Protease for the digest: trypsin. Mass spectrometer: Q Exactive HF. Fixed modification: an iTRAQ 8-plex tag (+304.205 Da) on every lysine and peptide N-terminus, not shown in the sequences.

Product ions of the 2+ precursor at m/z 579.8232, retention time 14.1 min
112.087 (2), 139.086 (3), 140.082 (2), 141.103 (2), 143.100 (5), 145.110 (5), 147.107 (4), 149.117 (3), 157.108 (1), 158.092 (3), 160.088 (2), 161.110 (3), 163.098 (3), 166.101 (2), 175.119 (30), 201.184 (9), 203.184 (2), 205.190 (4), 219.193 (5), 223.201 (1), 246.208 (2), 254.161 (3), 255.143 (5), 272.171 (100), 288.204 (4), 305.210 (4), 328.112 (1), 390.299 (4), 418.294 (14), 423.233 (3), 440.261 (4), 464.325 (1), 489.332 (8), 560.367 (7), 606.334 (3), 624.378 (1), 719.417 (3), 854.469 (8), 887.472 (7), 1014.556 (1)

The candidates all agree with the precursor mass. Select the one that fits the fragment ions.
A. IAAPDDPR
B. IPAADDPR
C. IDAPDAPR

Best fit: A

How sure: 0.99
Peak assignments:
y1	175.119
y2	272.171
b1	418.294
b2	489.332
b3	560.367
b6	887.472
y1-18	157.108
y1-17	158.092
y2-18	254.161
y2-17	255.143
a1	390.299
int(PDD)	328.112
imm(R-17)	112.087
tag ion	305.210
Likely interfering peptide: TEALPPAR [z=2] - y4 440.261, b3 606.334, y6 624.378, b4 719.417